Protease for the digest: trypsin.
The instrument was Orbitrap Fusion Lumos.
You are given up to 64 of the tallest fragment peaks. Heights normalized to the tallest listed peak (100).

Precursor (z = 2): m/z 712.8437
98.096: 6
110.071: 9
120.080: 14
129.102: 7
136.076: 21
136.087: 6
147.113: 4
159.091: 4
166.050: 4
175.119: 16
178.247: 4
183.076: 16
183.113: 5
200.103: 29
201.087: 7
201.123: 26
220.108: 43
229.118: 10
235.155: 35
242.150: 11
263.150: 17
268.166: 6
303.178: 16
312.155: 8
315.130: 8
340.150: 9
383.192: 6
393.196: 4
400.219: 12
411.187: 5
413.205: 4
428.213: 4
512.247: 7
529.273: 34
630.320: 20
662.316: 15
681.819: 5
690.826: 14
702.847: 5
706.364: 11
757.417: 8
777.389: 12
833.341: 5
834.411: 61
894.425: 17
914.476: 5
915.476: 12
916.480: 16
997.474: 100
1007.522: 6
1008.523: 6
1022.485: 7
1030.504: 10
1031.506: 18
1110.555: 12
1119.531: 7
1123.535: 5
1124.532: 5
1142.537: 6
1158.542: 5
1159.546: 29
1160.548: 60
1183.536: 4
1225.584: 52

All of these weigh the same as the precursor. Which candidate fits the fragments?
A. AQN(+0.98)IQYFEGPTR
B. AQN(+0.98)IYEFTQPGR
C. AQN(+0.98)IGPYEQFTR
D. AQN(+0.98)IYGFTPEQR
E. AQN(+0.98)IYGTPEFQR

Candidate D.

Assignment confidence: very high
Annotation:
* 120.080 = imm F
* 136.076 = imm Y
* 175.119 = y1
* 183.076 = b2-NH3
* 200.103 = b2
* 201.123 = internal N(+0.98)I-CO
* 229.118 = internal N(+0.98)I
* 303.178 = y2
* 315.130 = b3
* 400.219 = a4
* 411.187 = b4-NH3
* 428.213 = b4
* 512.247 = y4-NH3
* 529.273 = y4
* 630.320 = y5
* 777.389 = y6
* 834.411 = y7
* 997.474 = y8
* 1110.555 = y9
* 1225.584 = y10